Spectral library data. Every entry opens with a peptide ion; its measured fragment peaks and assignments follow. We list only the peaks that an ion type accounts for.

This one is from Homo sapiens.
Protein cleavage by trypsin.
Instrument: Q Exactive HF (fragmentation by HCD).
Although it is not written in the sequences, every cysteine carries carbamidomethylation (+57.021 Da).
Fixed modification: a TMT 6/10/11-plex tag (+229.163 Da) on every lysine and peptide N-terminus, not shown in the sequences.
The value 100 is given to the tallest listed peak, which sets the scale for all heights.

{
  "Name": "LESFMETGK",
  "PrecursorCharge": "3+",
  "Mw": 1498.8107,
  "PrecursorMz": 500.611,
  "mz": [120.0810, 141.0658, 159.0765, 217.1523, 230.1703, 233.0955, 261.0900, 315.2592, 343.2539, 376.2756, 433.2971, 444.3018, 472.2968, 516.3336, 531.3340, 534.3448, 541.3183, 559.3289, 645.3769, 663.3870, 678.4022, 688.3866, 706.3970, 809.4443, 837.4371, 938.4841, 966.4832],
  "rel_int": [71, 2, 3, 2, 89, 4, 5, 15, 27, 41, 88, 14, 64, 3, 26, 45, 27, 100, 17, 17, 53, 15, 54, 3, 10, 2, 3],
  "assignment": ["immonium F", "int TG-H2O", "int TG", "y2++", "tag ion", "int ME-CO", "int ME", "a1", "b1", "y1", "y2", "a2", "b2", "y3-H2O", "a3", "y3", "b3-H2O", "b3", "y4-H2O", "y4", "a4", "b4-H2O", "b4", "a5", "b5", "a6", "b6"]
}
How sure: 0.99

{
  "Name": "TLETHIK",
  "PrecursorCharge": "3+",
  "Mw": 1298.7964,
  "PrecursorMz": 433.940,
  "mz": [110.0716, 211.1189, 223.1552, 230.1703, 239.1138, 251.1501, 303.2227, 313.7128, 331.2176, 359.2493, 364.2367, 376.2756, 406.2291, 416.3066, 426.2911, 444.3019, 489.3597, 545.3499, 573.3448, 626.4183, 646.3972, 656.3817, 674.3922, 727.4658, 783.4554, 811.4504],
  "rel_int": [100, 3, 7, 39, 6, 3, 5, 5, 21, 2, 2, 59, 2, 4, 2, 19, 49, 10, 47, 6, 10, 13, 26, 2, 2, 1],
  "assignment": ["immonium H", "int TH-CO", "int HI-CO", "tag ion", "int TH", "int HI", "a1", "y3++", "b1", "y1-NH3", "y4++", "y1", "b5++", "a2", "b2-H2O", "b2", "y2", "a3", "b3", "y3", "a4", "b4-H2O", "b4", "y4", "a5", "b5"]
}
How sure: 0.99

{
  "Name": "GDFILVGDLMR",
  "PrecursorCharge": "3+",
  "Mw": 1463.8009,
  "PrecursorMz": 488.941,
  "mz": [112.0872, 120.0810, 157.0970, 157.1082, 158.0925, 175.1190, 185.1649, 201.1234, 213.1599, 217.1370, 229.1183, 230.1704, 245.1318, 259.1966, 272.1241, 286.1397, 287.1915, 289.1328, 306.1594, 384.2066, 385.2085, 402.2184, 419.2434, 517.2438, 521.2924, 534.2706, 549.2873, 574.2657, 591.2921, 634.3764, 662.3712, 673.3327, 690.3602, 747.4612, 775.4554, 803.4440],
  "rel_int": [2, 8, 1, 1, 9, 29, 9, 3, 2, 6, 2, 7, 2, 1, 10, 10, 3, 11, 4, 2, 3, 100, 39, 2, 30, 6, 84, 3, 41, 27, 49, 2, 25, 3, 10, 8],
  "assignment": ["immonium R-NH3", "immonium F", "int VG", "y1-H2O", "y1-NH3", "y1", "int LV-CO", "int DL-CO", "int LV", "int LM-CO", "int DL", "tag ion", "int LM", "a1", "int VGD", "int GDL", "b1", "y2-NH3", "y2", "b2-H2O", "int LVGD", "b2", "y3", "y4-NH3", "a3", "y4", "b3", "y5-NH3", "y5", "a4", "b4", "y6-NH3", "y6", "a5", "b5", "y7"]
}
How sure: 0.99

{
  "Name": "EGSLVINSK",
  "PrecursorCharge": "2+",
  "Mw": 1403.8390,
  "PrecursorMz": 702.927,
  "mz": [230.1702, 240.1341, 258.1447, 331.2175, 357.2131, 359.2124, 376.2756, 388.2391, 416.2341, 463.3074, 475.2714, 485.2555, 503.2664, 560.3250, 577.3510, 588.3558, 598.3403, 616.3504, 687.4237, 690.4344, 693.9216, 694.4138, 715.4186, 789.5038, 800.5087, 828.5027, 902.5861, 942.5455, 1029.5779, 1046.6427],
  "rel_int": [100, 3, 2, 15, 2, 17, 24, 6, 10, 16, 12, 3, 32, 3, 26, 21, 5, 48, 11, 23, 3, 3, 44, 11, 3, 16, 3, 10, 2, 8],
  "assignment": ["tag ion", "int GSL-H2O", "int GSL", "a1", "int GSLV", "b1", "y1", "a2", "b2", "y2", "a3", "b3-H2O", "b3", "y3-NH3", "y3", "a4", "b4-H2O", "b4", "a5", "y4", "precursor-H2O++", "precursor-NH3++", "b5", "y5", "a6", "b6", "y6", "b7", "b8", "y8"]
}
How sure: 0.99

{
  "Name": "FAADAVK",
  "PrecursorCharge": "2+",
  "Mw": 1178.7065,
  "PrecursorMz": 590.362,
  "mz": [120.0811, 230.1703, 258.1086, 329.1455, 349.2435, 357.1771, 359.2487, 376.2757, 377.2387, 420.2807, 448.2757, 475.3441, 491.3182, 519.3134, 528.3711, 546.3815, 634.3398, 644.3803, 661.4088, 677.3829, 705.3768, 732.4447, 776.4502, 803.4828, 804.4467],
  "rel_int": [3, 100, 4, 4, 23, 2, 2, 43, 32, 9, 23, 15, 5, 13, 1, 41, 63, 1, 11, 3, 29, 8, 5, 14, 12],
  "assignment": ["immonium F", "tag ion", "int AAD", "int AADA", "a1", "int ADAV", "y1-NH3", "y1", "b1", "a2", "b2", "y2", "a3", "b3", "y3-H2O", "y3", "b4", "y4-NH3", "y4", "a5", "b5", "y5", "a6", "y6", "b6"]
}
How sure: 0.99